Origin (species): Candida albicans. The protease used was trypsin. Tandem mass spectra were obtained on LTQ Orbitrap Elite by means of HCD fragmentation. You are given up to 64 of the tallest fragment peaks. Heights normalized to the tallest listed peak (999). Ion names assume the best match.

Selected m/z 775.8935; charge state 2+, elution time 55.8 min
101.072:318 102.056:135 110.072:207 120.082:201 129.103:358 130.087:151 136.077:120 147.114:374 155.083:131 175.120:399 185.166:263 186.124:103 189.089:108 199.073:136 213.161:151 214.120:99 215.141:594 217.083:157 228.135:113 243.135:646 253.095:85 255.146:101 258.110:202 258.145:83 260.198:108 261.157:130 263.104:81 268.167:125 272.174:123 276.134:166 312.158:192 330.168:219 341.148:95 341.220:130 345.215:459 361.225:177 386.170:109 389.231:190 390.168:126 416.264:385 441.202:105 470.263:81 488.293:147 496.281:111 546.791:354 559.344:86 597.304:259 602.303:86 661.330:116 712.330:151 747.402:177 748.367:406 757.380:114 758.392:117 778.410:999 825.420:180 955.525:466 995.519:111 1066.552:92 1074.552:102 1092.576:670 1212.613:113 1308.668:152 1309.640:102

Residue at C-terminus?
The residue is lysine (K).

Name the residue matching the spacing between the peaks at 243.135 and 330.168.
Taking the difference yields 87.033, in agreement with serine (S), residue mass 87.032.

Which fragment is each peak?
147.11 (y1); 345.22 (y3); 597.30 (y5); 712.33 (y6); 825.42 (y7); 995.52 (y9); 1092.58 (y10); 546.79 (y10^2); 243.14 (b2); 330.17 (b3); 129.10 (y1-H2O); 130.09 (y1-NH3); 602.30 (y11-H2O^2); 312.16 (b3-H2O); 441.20 (b4-H2O); 215.14 (a2); 268.17 (int. PGI); 496.28 (int. PGILN(deam)); 102.06 (imm E); 110.07 (imm H)

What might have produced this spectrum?
LESEPGILN(deam)HDPTK, 99%

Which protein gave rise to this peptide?
Glycine cleavage system H protein (GCV3, Q5AKX1), residues 126 to 139.